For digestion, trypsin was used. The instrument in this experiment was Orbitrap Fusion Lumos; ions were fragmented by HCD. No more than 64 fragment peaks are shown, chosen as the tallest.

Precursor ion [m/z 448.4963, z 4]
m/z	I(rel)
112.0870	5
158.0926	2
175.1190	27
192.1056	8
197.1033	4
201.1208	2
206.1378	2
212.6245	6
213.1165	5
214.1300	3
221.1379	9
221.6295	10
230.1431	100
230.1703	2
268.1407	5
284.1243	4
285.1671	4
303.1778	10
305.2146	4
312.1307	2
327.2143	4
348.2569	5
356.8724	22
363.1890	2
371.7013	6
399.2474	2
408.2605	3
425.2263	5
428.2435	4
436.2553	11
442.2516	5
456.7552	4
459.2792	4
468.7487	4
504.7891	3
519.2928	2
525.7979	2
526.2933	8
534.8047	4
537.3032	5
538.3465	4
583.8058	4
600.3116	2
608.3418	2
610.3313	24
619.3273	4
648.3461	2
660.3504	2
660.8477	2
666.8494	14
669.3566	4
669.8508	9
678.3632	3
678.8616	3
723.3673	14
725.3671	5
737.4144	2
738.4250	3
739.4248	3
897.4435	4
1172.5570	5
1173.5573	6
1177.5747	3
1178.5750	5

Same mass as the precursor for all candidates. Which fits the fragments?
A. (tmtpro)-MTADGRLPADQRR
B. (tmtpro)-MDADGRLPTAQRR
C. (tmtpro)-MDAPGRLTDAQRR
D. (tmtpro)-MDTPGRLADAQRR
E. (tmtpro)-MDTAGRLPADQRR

Best fit: A
Match counts for b and y ions: 15 for A, 6 for B, 6 for C, 6 for D and 13 for E.

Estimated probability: 0.99
What each peak is:
mz,ion
112.0870,imm(R-NH3)
158.0926,y_1-NH3
175.1190,y_1
192.1056,y_4(3+)
214.1300,int. GR
221.6295,y_3-NH3(2+)
230.1431,y_3(2+)
284.1243,int. PAD
285.1671,int. QR
305.2146,intact tag
327.2143,int. GRL
356.8724,y_9(3+)
363.1890,y_6-NH3(2+)
371.7013,y_6(2+)
408.2605,a_1
428.2435,y_7(2+)
436.2553,b_1
442.2516,y_3-NH3
459.2792,y_3
468.7487,b_6(2+)
519.2928,b_2-H2O
525.7979,y_9-H2O(2+)
526.2933,y_9-NH3(2+)
534.8047,y_9(2+)
537.3032,b_2
583.8058,y_10-NH3(2+)
608.3418,b_3
619.3273,y_11-NH3(2+)
666.8494,b_10(2+)
669.3566,y_12-H2O(2+)
669.8508,y_12-NH3(2+)
678.3632,y_12(2+)
678.8616,y_12(2+)+i
723.3673,b_4
725.3671,y_6-NH3